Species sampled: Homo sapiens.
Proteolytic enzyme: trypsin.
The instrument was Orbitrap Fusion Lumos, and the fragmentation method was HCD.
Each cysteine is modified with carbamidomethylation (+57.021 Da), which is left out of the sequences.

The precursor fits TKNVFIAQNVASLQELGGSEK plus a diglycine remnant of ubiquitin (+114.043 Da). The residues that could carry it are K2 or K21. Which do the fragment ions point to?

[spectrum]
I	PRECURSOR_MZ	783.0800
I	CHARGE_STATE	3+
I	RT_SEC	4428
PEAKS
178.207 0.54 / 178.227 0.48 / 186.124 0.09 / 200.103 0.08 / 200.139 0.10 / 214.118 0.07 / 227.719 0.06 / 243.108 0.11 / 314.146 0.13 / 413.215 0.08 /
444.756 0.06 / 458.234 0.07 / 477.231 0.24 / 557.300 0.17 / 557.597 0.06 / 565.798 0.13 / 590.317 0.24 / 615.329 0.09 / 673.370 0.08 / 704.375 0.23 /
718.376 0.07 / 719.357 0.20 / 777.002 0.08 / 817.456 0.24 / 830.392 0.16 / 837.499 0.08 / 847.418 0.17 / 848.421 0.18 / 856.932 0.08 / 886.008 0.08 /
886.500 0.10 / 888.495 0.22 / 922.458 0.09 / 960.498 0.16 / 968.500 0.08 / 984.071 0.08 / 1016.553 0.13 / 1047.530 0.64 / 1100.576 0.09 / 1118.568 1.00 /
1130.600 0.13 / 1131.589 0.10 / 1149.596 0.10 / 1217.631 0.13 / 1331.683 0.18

For y6+ at 590.317, y10+ at 1047.530 and y11+ at 1118.568, K2 gives a match and placement on K21 gives none. K2 carries the modification: TK(gg)NVFIAQNVASLQELGGSEK.

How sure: high, 99%
Peaks accounted for: 477.23 y5+ | 590.32 y6+ | 719.36 y7+ | 847.42 y8+ | 960.50 y9+ | 1047.53 y10+ | 1118.57 y11+ | 1217.63 y12+ | 1331.68 y13+ | 458.23 b3+ | 557.30 b4+ | 704.38 b5+ | 817.46 b6+ | 888.50 b7+ | 444.76 b7++ | 1016.55 b8+ | 1130.60 b9+ | 565.80 b9++ | 615.33 b10++ | 830.39 y8-NH3+ | 1100.58 y11-H2O+ | 186.12 int(NV-CO) | 200.10 int(AQ) | 214.12 int(NV) | 243.11 int(QN) | 314.15 int(AQN) | 413.22 int(AQNV) | 848.42 y8+ isotope